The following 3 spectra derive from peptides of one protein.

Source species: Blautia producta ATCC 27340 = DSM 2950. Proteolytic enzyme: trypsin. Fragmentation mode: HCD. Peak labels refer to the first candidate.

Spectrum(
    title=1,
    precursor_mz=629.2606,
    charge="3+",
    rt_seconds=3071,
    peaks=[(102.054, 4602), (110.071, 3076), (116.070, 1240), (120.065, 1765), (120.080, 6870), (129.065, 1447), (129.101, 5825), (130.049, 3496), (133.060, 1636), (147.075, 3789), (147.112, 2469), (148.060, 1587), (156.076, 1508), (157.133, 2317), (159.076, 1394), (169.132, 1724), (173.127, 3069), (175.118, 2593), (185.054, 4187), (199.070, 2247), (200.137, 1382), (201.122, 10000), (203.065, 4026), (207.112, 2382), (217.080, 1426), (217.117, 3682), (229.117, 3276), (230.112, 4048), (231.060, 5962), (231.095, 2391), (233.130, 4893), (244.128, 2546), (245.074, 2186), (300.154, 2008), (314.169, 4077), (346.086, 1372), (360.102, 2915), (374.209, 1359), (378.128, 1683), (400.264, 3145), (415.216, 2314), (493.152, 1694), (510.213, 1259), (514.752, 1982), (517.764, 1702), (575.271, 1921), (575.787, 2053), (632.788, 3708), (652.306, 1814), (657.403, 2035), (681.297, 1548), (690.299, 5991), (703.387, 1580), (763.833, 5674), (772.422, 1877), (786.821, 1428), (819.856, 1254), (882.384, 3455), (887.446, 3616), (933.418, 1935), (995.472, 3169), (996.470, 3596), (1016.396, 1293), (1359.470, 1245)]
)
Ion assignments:
| m/z | ion |
|---|---|
| 120.080 | Imm-F |
| 690.299 | y11++ |
| 231.060 | b2 |
| 763.833 | y12++ |
| 102.054 | Imm-E |
| 203.065 | a2 |
| 632.788 | y10++ |
| 887.446 | y7 |
| 400.264 | y3 |
| 360.102 | b3 |
| 175.118 | y1 |
| 657.403 | y5 |
| 575.271 | y9++ |
| 772.422 | y6 |
| 517.764 | y8++ |
| 493.152 | internal FDDD |
| 378.128 | internal FDD |
| 681.297 | y11-H2O++ |
| 346.086 | internal DDD |
| 819.856 | y13-NH3++ |
Potential peptides:
- DDEFDDDFDDEKPKR, probability 99%

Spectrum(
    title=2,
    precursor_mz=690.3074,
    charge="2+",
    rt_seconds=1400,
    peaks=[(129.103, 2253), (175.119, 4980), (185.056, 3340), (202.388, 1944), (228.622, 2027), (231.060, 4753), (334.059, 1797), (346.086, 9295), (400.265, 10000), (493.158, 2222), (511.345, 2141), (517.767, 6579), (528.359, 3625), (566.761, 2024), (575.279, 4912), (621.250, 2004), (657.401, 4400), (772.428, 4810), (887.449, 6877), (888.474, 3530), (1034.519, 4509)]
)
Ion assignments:
| m/z | ion |
|---|---|
| 400.265 | y3 |
| 346.086 | b3 |
| 887.449 | y7 |
| 517.767 | y8++ |
| 175.119 | y1 |
| 575.279 | y9++ |
| 772.428 | y6 |
| 231.060 | b2 |
| 1034.519 | y8 |
| 657.401 | y5 |
| 528.359 | y4 |
| 493.158 | b4 |
| 566.761 | y9-NH3++ |
Potential peptides:
- DDDFDDEKPKR, probability 99%

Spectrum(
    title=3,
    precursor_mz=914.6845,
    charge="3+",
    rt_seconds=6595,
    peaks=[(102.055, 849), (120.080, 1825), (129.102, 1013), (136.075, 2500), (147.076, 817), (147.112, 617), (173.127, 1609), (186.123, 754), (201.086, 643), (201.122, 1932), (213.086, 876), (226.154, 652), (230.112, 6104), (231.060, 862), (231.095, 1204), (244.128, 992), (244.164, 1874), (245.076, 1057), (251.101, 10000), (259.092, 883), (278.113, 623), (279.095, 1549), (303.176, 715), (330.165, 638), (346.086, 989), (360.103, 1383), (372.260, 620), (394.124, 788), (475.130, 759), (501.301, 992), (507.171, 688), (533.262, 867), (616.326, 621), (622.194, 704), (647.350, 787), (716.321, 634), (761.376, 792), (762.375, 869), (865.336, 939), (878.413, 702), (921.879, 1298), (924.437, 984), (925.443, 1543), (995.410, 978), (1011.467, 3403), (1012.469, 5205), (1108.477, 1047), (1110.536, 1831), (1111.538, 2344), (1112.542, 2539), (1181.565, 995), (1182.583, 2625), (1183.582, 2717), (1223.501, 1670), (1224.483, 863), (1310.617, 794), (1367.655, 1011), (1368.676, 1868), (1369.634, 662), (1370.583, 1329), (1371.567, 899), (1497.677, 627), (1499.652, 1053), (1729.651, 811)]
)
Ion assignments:
| m/z | ion |
|---|---|
| 251.101 | a2 |
| 136.075 | Imm-Y |
| 244.164 | y2 |
| 120.080 | Imm-F |
| 1223.501 | y10 |
| 279.095 | b2 |
| 360.103 | internal DDE |
| 1370.583 | y11 |
| 921.879 | y15++ |
| 1108.477 | y9 |
| 129.102 | y1-H2O |
| 501.301 | y4 |
| 346.086 | internal DDD |
| 995.410 | y16++ |
| 865.336 | y14++ |
| 102.055 | Imm-E |
| 1729.651 | y14 |
| 394.124 | b3 |
| 475.130 | internal DDDE |
| 878.413 | y7 |
| 507.171 | internal DDEF |
| 226.154 | y2-H2O |
| 616.326 | y5 |
| 372.260 | y3 |
| 147.112 | y1 |
Potential peptides:
- DYDDDEFLDDEFDDDFDDEKPK, probability 99%

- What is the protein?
  Cell division protein SepF (sepF, A0ABX6J765).

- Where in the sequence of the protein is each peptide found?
  DYDDDEFLDDEFDDDFDDEKPK (16-37), DDEFDDDFDDEKPKR (24-38), DDDFDDEKPKR (28-38).

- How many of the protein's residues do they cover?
  Residues covered: 23; residues in the protein: 200; coverage: 12%.